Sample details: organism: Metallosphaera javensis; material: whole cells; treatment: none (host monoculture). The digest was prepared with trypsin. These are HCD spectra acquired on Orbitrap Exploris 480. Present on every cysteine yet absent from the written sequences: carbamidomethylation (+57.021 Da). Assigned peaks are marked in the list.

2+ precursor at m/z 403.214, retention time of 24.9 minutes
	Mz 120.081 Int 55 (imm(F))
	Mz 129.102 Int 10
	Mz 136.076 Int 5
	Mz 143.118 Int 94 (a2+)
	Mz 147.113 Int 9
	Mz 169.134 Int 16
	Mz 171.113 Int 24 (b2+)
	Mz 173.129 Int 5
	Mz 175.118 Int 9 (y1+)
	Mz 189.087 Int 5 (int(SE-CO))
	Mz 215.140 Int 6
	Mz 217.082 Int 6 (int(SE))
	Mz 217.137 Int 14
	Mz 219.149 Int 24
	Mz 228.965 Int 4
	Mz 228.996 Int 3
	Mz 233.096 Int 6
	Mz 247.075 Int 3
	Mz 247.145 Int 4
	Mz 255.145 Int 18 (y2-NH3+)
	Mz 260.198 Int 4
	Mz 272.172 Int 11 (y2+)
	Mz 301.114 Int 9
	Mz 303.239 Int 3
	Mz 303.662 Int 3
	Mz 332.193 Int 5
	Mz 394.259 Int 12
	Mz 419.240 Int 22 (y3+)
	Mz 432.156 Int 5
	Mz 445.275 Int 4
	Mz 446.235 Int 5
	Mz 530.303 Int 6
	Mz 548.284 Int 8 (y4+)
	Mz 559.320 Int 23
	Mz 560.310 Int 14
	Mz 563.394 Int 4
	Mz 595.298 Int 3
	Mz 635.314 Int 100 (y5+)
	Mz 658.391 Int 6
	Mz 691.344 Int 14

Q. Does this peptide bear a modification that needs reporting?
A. No, nothing to report.

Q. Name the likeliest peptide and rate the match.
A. AVSEFPR - high, 99%

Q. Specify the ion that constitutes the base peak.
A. The m/z 635.314 peak is y5+, meaning the last 5 residues (SEFPR), charge 1+.

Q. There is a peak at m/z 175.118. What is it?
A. The ion y1+ gives the peak at m/z 175.118; it corresponds to the last residue (R), charge 1+.

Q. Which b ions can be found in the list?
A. b2.

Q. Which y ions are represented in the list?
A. y1, y2, y3, y4 and y5.